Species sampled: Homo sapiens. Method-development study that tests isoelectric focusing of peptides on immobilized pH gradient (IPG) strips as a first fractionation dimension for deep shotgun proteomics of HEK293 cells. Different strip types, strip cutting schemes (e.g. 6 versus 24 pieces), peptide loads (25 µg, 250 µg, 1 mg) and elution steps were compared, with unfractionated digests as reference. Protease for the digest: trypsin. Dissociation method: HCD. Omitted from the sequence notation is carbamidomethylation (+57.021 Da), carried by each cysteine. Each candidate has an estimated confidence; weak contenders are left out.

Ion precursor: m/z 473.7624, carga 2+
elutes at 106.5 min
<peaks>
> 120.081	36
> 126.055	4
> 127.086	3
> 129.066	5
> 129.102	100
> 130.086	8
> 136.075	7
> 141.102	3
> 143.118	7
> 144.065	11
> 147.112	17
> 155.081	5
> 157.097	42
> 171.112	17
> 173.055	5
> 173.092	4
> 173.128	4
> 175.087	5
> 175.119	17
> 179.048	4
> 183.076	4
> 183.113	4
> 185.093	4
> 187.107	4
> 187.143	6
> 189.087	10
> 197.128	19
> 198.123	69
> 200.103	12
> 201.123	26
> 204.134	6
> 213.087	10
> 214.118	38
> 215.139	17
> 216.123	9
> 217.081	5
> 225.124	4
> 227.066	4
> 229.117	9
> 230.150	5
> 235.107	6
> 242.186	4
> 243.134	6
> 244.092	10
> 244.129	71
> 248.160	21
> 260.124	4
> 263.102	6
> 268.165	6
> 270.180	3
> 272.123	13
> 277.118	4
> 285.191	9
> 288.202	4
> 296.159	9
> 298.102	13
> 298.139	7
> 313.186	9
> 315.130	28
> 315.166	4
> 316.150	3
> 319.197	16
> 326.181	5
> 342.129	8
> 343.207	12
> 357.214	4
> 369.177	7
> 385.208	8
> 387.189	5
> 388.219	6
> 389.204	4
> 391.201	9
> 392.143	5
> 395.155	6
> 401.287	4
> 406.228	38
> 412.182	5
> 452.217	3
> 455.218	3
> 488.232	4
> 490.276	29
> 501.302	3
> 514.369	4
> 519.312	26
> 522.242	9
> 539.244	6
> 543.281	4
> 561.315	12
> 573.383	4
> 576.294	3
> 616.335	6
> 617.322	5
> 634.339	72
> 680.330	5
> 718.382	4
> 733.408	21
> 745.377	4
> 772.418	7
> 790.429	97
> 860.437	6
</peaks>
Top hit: (+43.01)-LGVDISATK
Estimated confidence: very strong, 99%
Runners-up: none
Modified residues: carbamylation on the N-terminus; Chemical formula: C40H71N11O15; Theoretical neutral mass: 945.5131 Da; Error: -3.0 ppm; From protein: Phenylalanine--tRNA ligase beta subunit (FARSB, Q9NSD9); Protein's organism: Homo sapiens; Order not fixed by the main ion series: none
Ion assignments:
129.10,a1
130.09,y1-NH3
147.11,y1
155.08,internal AT-H2O
157.10,b1
173.09,internal AT
173.13,internal IS-CO
183.11,internal IS-H2O
201.12,internal IS
214.12,b2
229.12,internal DI
230.15,y2-H2O
248.16,y2
260.12,internal SAT
272.12,internal GVD
285.19,a3
298.14,internal DIS-H2O
313.19,b3
316.15,internal DIS
319.20,y3
385.21,internal GVDI
387.19,internal DISA
388.22,y4-H2O
389.20,y4-NH3
406.23,y4
501.30,y5-H2O
519.31,y5
634.34,y6
733.41,y7
772.42,y8-H2O
790.43,y8